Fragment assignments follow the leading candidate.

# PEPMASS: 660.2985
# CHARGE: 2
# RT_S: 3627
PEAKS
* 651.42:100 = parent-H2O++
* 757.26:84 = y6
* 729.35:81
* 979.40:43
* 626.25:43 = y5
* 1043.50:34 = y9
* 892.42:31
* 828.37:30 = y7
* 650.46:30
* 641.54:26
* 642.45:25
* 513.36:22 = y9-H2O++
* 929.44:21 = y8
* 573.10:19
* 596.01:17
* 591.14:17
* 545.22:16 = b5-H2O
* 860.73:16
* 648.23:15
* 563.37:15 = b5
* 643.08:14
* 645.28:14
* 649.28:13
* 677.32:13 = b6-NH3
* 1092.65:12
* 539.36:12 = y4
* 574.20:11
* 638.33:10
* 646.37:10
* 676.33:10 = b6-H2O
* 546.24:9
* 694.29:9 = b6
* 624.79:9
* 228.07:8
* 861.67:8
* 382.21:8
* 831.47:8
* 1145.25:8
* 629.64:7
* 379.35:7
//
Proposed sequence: LYNTAMSC[Carbamidomethyl]GFR
Conf.: 99%
Modified residues: carbamidomethylation on C8
Formula: C56H86N16O17S2
Calculated mass: 1318.5798 Da
Precursor mass error: +2.0 ppm
Intensity explained: 46%
Source protein: tRNA wybutosine-synthesizing protein 3 (TYW3, P53177)
Species: Saccharomyces cerevisiae
Order not shown by the fragments: L1-Y2, C8-R11

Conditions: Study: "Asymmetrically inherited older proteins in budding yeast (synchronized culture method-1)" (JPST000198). The biological source of the sample is Saccharomyces cerevisiae. The sample: material: daughter cells; treatment: alpha-factor synchronization; time: one cell cycle after G1 release; fraction: fraction 22. Digestion was done with trypsin. For these measurements the instrument was LTQ Orbitrap. The fragment scans are low resolution (about ±0.5 m/z).